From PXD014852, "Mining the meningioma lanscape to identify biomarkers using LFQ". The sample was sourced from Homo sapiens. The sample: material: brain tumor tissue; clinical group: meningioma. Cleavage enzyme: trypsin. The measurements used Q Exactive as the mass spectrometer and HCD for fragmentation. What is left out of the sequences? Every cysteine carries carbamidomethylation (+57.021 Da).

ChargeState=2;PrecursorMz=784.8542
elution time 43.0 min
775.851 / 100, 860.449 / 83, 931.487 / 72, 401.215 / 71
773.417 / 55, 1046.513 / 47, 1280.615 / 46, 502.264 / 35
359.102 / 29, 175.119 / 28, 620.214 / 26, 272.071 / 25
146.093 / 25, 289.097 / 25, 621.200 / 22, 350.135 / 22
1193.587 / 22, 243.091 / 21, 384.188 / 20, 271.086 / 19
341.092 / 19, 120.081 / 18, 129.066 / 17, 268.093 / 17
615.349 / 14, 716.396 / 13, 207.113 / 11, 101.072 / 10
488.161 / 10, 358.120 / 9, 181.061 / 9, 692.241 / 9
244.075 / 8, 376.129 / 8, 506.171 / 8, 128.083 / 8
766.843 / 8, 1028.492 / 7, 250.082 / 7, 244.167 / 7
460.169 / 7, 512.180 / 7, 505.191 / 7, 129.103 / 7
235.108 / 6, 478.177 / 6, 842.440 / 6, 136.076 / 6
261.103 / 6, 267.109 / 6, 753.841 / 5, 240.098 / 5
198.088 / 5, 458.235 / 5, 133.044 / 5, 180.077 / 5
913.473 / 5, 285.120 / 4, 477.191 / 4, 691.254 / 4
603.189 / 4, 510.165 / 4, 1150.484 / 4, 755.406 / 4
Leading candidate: QCSFDASGTLTPER (almost certain)
Mods: only the fixed ones
Theoretical neutral mass: 1567.6937 Da
Share of listed intensity explained: 79%
Bond coverage: 11 of 13
Organism: Homo sapiens
Measured neutral mass: 1567.694 Da
Annotated peaks: 101.072 is a1, 120.081 is imm F, 133.044 is imm C(cam), 175.119 is y1, 207.113 is internal SF-CO, 235.108 is internal SF, 261.103 is a2, 271.086 is b2-H2O, 272.071 is b2-NH3, 289.097 is b2, 350.135 is internal SFD, 358.120 is b3-H2O, 359.102 is b3-NH3, 376.129 is b3, 384.188 is y3-NH3, 401.215 is y3, 502.264 is y4, 505.191 is b4-H2O, 506.171 is b4-NH3, 510.165 is internal CSFD, 615.349 is y5, 620.214 is b5-H2O, 621.200 is b5-NH3, 691.254 is b6-H2O, 692.241 is b6-NH3, 716.396 is y6, 755.406 is y7-H2O, 773.417 is y7, 775.851 is parent-H2O++, 842.440 is y8-H2O, 860.449 is y8, 913.473 is y9-H2O, 931.487 is y9, 1046.513 is y10, 1150.484 is b11-H2O, 1193.587 is y11, 1280.615 is y12